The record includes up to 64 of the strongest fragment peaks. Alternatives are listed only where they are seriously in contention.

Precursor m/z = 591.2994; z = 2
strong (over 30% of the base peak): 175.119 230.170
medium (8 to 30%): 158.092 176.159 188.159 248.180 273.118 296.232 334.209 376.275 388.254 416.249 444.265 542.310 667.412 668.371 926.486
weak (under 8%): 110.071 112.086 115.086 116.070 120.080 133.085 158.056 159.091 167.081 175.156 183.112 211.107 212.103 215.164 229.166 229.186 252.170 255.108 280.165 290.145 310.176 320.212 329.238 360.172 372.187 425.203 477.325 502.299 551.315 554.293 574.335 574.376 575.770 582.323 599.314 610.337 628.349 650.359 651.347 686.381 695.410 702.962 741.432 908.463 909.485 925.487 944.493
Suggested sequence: [TMT6plex]-WPS[Phospho]LVDR, near certain
PTMs: a TMT 6/10/11-plex tag on the N-terminus and phosphorylation on S3 | Molecular formula: C48[13C]4H82N12[15N]O16P | Monoisotopic mass: 1180.5845 Da | Precursor mass error: -0.2 ppm | Share of listed intensity explained: 56% | Backbone bonds with an ion: 4 of 6 | Source protein: Lysosomal-trafficking regulator (LYST, Q99698) | Protein positions: 2262-2268 | Order not shown by the fragments: P2-S3, L4-V5
Fragment matches: 112.086 = Imm-R-NH3 | 158.092 = y1-NH3 | 159.091 = Imm-W | 175.119 = y1 | 230.170 = whole tag | 273.118 = y2-NH3 | 290.145 = y2 | 372.187 = y3-NH3 | 388.254 = a1 | 416.249 = b1 | 502.299 = y4 | 542.310 = precursor-H3PO4^2 | 582.323 = b3-H3PO4 | 668.371 = y6-H3PO4 | 695.410 = b4-H3PO4

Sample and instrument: Material from Homo sapiens was analysed. Conditions of this sample: strain: KKU-100; material: biliary tract cancer cells; extract: IMAC phosphopeptide enrichment. Digested with trypsin. Acquisition instrument: Q Exactive.